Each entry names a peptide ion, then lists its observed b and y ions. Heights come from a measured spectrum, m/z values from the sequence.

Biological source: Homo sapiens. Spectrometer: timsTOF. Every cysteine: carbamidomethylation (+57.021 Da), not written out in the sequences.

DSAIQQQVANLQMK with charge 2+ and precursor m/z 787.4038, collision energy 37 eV
- 704.376	100% = y6
- 278.153	65% = y2
- 519.296	63% = y4
- 1059.562	57% = y9
- 803.444	57% = y7
- 406.212	52% = y3
- 941.469	49% = b9
- 515.246	47% = b5
- 643.305	46% = b6
- 1168.596	36% = b11
- 931.503	35% = y8
- 1187.620	33% = y10
- 274.103	32% = b3
- 771.363	32% = b7
- 1055.512	28% = b10
- 633.339	27% = y5
- 870.432	23% = b8
- 1300.704	19% = y11
- 1427.695	19% = b13
- 387.187	18% = b4

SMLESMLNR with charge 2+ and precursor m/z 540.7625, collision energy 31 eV
- 749.361	100% = y6
- 862.445	98% = y7
- 620.318	84% = y5
- 402.246	39% = y3
- 533.286	35% = y4
- 289.162	31% = y2
- 461.206	29% = b4
- 219.080	27% = b2
- 332.164	24% = b3
- 679.279	22% = b6
- 792.363	11% = b7

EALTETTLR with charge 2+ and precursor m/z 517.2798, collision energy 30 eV
- 720.389	100% = y6
- 544.261	79% = b5
- 490.298	78% = y4
- 389.251	46% = y3
- 833.473	40% = y7
- 619.341	38% = y5
- 288.203	37% = y2
- 314.171	37% = b3
- 904.510	17% = y8

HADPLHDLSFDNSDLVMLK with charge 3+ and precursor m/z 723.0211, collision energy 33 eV
- 450.222	100% = b8(2+)
- 493.738	86% = b9(2+)
- 534.267	67% = b5
- 324.130	63% = b3
- 681.807	63% = b12(2+)
- 393.680	56% = b7(2+)
- 490.306	47% = y4
- 817.398	40% = y14(2+)
- 1034.519	37% = y9
- 1181.587	37% = y10
- 391.237	37% = y3
- 1496.730	29% = y13
- 919.492	22% = y8
- 1268.619	17% = y11

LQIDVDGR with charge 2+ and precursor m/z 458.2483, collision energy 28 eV
- 674.347	100% = y6
- 561.263	38% = y5
- 347.167	24% = y3
- 446.236	20% = y4
- 232.140	17% = y2
- 802.405	16% = y7
- 741.378	15% = b7
- 242.150	15% = b2
- 355.234	14% = b3
- 684.356	7% = b6
- 470.261	3% = b4

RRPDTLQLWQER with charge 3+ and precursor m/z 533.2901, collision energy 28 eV
- 434.243	100% = b7(2+)
- 583.825	87% = b9(2+)
- 626.337	71% = b5
- 430.225	67% = y6(2+)
- 647.854	63% = b10(2+)
- 490.785	61% = b8(2+)
- 432.220	54% = y3
- 712.376	54% = b11(2+)
- 618.299	53% = y4
- 731.383	47% = y5
- 859.442	37% = y6
- 1073.574	37% = y8
- 980.564	33% = b8
- 721.381	29% = y11(2+)
- 739.421	27% = b6
- 972.526	27% = y7
- 1285.654	20% = y10